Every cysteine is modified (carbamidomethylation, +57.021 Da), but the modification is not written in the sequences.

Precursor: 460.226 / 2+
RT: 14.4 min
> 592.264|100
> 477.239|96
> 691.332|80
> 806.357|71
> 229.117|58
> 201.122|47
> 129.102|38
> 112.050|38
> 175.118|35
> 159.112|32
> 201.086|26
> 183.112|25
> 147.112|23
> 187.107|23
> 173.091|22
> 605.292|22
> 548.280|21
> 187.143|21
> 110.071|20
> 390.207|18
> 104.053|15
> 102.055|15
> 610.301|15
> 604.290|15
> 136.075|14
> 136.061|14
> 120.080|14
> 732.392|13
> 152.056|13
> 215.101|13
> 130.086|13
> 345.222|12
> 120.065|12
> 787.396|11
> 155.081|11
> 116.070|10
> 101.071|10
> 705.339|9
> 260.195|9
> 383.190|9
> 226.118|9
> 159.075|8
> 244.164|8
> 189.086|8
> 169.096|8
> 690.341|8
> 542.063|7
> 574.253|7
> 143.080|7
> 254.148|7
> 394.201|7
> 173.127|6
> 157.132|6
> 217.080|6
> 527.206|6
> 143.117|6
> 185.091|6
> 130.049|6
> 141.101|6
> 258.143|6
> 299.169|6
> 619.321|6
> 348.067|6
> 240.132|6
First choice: LDVDSGSAR (firm, 99%)
PTMs: none
Formula: C36H62N12O16
Monoisotopic mass: 918.4407 Da
Matched intensity: 45%
Cleavages seen: 6 of 8
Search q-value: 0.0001
Protein: Metalloendopeptidase (LOC116298933, A0A6P8I607)
Observed mass: 918.437 Da
Cleavage: one end was not made by the enzyme
Residues whose order the peaks leave open: G6-A8
Annotated peaks:
ion	m/z
int(SA)	159.075
y1+	175.118
int(DV-CO)	187.107
a2+	201.122
int(DV)	215.101
b2+	229.117
y4+	390.207
y5+	477.239
y6-H2O+	574.253
y6+	592.264
y7+	691.332
y8+	806.357

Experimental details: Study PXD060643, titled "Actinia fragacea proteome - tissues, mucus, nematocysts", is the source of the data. Derived from Actinia fragacea. Conditions of this sample: extract: SDT buffer protein extract, trypsin digest. Protease for the digest: trypsin. Acquired on Q Exactive HF with HCD.